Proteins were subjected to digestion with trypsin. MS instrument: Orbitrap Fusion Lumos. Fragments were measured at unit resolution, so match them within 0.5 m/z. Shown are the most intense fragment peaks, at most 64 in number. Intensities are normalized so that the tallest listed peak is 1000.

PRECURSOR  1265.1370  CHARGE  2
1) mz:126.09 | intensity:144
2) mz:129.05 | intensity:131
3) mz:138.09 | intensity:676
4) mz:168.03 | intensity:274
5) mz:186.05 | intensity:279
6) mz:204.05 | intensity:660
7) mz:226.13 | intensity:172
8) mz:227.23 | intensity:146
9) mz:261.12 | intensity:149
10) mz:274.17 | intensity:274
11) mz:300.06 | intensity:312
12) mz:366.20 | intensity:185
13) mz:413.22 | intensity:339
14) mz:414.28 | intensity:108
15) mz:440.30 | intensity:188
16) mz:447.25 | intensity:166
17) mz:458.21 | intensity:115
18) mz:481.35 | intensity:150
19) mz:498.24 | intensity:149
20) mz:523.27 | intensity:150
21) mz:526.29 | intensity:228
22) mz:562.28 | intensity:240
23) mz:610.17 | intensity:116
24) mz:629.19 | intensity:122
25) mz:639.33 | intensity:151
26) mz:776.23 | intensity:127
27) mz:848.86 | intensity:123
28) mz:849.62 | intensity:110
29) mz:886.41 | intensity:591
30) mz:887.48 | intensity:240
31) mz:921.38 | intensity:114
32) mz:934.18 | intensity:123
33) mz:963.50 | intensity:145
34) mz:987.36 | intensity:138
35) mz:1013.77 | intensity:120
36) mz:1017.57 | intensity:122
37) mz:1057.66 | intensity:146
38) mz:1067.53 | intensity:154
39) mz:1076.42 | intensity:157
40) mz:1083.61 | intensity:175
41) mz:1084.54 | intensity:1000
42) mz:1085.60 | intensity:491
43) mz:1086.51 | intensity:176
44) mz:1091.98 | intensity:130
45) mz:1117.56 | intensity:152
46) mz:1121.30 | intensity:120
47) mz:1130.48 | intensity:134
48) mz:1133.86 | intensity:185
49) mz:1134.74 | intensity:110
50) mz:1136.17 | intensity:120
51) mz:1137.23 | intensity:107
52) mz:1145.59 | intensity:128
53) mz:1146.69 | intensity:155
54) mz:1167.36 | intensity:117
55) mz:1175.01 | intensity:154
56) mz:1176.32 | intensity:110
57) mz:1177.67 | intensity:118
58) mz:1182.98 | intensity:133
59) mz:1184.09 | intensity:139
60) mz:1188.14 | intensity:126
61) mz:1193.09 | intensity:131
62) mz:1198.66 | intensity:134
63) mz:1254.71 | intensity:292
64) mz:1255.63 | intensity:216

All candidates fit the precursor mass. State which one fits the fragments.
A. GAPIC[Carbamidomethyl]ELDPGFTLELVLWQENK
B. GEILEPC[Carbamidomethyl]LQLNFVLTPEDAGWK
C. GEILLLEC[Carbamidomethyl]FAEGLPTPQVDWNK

C, which is GEILLLEC[Carbamidomethyl]FAEGLPTPQVDWNK. b and y ion matches: 3 for A, 3 for B and 12 for C.

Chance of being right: 99%
Matched peaks: y9 = 1084.54; y7 = 886.41; y9 13C = 1085.60; b4 = 413.22; b3 = 300.06; y11 = 1254.71; y7 13C = 887.48; y4 = 562.28; b5 = 526.29; y11 13C = 1255.63; y3 = 447.25; b10 = 1146.69; y9-NH3 = 1067.53; b6 = 639.33; y2 = 261.12; a5 = 498.24; y8 = 987.36; y1-H2O = 129.05; b4 13C = 414.28